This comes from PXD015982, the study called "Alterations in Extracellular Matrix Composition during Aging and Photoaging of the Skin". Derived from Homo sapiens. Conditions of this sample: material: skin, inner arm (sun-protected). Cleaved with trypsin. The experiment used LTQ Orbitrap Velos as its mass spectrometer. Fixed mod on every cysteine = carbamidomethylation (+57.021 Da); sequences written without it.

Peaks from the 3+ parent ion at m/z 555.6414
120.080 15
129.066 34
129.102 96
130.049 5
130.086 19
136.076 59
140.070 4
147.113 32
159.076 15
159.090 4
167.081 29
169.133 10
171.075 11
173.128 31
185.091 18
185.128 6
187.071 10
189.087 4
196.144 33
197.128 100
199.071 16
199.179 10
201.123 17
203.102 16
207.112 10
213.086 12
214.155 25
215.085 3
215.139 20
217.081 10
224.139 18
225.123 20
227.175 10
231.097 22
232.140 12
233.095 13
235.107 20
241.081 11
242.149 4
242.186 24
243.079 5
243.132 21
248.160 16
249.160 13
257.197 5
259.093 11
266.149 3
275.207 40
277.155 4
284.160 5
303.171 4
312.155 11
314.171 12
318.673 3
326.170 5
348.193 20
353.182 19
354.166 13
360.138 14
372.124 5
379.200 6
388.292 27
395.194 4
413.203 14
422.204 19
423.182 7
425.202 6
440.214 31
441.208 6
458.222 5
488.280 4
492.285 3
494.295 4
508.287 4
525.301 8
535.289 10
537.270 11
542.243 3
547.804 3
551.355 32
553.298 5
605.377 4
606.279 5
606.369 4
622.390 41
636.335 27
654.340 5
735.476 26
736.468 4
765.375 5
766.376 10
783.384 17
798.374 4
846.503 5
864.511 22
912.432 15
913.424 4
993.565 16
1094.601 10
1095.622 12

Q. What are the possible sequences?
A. QIESLTEELAYLKK - confident

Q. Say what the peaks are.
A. 129.102 y1-18, 136.076 Y immonium, 622.390 y5, 275.207 y2, 147.113 y1, 551.355 y4, 440.214 b4-18, 388.292 y3, 735.476 y6, 214.155 a2, 864.511 y7, 225.123 b2-17, 348.193 internal LAY, 353.182 b3-18, 130.086 y1-17, 224.139 b2-18, 783.384 b7-18, 993.565 y8, 912.432 b8-18, 360.138 internal TEE, 354.166 b3-17, 314.171 internal ELA, 1094.601 y9, 846.503 y7-18, 257.197 y2-18, 553.298 b5-18, 654.340 b6-18, 458.222 b4, 242.149 b2, 913.424 b8-17, 488.280 y8-18(2+), 547.804 y9(2+)

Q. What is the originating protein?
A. Keratin, type I cytoskeletal 10 (KRT10, P13645), residues 272 to 285.